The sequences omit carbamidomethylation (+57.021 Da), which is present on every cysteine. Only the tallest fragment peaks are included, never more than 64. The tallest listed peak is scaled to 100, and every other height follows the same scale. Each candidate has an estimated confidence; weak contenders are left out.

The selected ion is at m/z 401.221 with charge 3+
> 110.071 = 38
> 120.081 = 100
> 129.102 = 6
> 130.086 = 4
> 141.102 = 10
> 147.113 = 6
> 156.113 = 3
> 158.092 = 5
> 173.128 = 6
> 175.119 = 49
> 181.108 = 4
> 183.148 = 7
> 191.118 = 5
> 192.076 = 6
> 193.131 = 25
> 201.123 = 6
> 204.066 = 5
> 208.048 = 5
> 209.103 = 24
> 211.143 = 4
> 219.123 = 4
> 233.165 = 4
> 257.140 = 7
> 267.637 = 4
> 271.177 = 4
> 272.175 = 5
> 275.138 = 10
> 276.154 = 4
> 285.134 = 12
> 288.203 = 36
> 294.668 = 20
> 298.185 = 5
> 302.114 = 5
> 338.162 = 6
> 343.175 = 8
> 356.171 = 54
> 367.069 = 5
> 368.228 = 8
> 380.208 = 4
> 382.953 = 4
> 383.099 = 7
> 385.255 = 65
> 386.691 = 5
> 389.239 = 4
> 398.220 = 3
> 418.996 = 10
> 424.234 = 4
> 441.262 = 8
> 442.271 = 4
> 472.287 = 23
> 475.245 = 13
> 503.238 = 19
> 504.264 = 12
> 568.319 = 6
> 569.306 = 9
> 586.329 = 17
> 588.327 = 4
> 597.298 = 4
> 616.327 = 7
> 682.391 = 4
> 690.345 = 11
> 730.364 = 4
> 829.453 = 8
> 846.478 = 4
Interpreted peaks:
110.07 imm(H)
120.08 imm(F)
158.09 y1-NH3
175.12 y1
181.11 internal AH-CO
183.15 internal PL-CO
191.12 a2
193.13 y3++
209.10 internal AH
211.14 internal PL
257.14 internal HF-CO
271.18 y2-NH3
285.13 internal HF
288.20 y2
338.16 b3-H2O
356.17 b3
368.23 y3-NH3
385.26 y3
398.22 internal HFI
472.29 y4
475.25 a4
503.24 b4
568.32 y5-H2O
569.31 y5-NH3
586.33 y5
588.33 a5
616.33 b5
682.39 y6-NH3
730.36 b6
829.45 y7-NH3
846.48 y7
Proposed peptides: {"FAHFINSPLR": 0.99}
Mods: none; Theoretical neutral mass: 1200.6404 Da; Backbone bonds with an ion: 7 of 9; Neutral mass: 1200.641 Da; Order not shown by the fragments: F1-H3

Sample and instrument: Digestion protease: trypsin. Note that the data were acquired on Q Exactive with HCD fragmentation.